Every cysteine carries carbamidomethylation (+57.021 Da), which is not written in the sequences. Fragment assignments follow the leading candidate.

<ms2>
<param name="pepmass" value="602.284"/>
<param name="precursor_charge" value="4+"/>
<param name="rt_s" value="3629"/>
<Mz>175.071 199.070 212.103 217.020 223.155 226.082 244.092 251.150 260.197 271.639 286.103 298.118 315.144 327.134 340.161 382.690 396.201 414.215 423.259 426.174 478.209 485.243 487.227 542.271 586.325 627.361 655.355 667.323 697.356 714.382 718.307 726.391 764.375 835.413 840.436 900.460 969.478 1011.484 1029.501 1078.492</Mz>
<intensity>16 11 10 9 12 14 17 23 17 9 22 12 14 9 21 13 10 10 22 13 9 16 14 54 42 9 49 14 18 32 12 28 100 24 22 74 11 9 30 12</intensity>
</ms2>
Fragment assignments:
- 718.307: y6
- 414.215: y3-H2O
- 298.118: b3-H2O
Proposed peptides:
- NNSGNYHVHLYYLLDNGEQR - 0.60
Observed mass: 2405.107 Da
Probably co-isolated: HLYQLANEAPNQFMK, charge 3, m/z 601.97; its peaks: b2 251.150, b4 542.271, b5 655.355, y5 667.323, b6 726.391, y6 764.375, y7 835.413, b7 840.436, b8 969.478, y9 1078.492

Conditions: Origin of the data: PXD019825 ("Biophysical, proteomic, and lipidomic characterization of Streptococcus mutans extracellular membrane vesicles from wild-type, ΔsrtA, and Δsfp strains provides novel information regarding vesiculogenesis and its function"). The sample was obtained from Streptococcus mutans serotype C. Recorded for this sample: material: cytoplasmic membrane; medium: Terleckyj defined medium; genotype: srtA deletion. Proteolysis was carried out with trypsin. Source instrument: Q Exactive HF.